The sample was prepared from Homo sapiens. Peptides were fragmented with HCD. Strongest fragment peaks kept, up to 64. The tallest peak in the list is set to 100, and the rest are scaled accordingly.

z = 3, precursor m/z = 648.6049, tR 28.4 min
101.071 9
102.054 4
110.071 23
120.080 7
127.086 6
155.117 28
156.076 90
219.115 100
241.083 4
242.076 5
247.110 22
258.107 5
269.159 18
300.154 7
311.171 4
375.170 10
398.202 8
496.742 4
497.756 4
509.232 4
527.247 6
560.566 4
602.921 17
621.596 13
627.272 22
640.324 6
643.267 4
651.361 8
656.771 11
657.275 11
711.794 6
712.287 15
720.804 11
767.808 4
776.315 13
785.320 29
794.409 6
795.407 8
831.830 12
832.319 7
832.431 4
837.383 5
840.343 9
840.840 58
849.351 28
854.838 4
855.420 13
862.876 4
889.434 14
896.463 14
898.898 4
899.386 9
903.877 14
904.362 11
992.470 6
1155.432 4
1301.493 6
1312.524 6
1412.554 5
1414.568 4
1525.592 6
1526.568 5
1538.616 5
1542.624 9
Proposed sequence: M(+15.99)VQEQC(+57.02)C(+57.02)HSQLEELH, almost certain
Mods: oxidation on M1, carbamidomethylation on C6 and carbamidomethylation on C7 | Molecular formula: C77H122N24O29S3 | Theoretical neutral mass: 1942.7972 Da | Mass error: -2.2 ppm | Cleavages seen: 12 of 14 | From protein: Fibulin-1 (FBLN1, P23142) | Taxon: Homo sapiens | Measured neutral mass: 1942.793 Da | Order not fixed by the main ion series: S9-Q10
Annotation:
a2 219.115
y1 156.076
y13-NH3++ 840.840
y12++ 785.320
y13++ 849.351
immonium H 110.071
parent-CH4SO+++ 627.272
b2 247.110
y2 269.159
y11-NH3++ 712.287
y12-H2O++ 776.315
y7 855.420
y11++ 720.804
y10++ 13C 657.275
y10++ 656.771
b3 375.170
y13-H2O++ 840.343
immonium Q 101.071
y3 398.202
y11-H2O++ 711.794
y4 527.247
y8 992.470
y10 1312.524
y5 640.324
QE internal 258.107
immonium E 102.054
y4-H2O 509.232
b3-CH4SO 311.171
y8++ 496.742
y14++ 898.898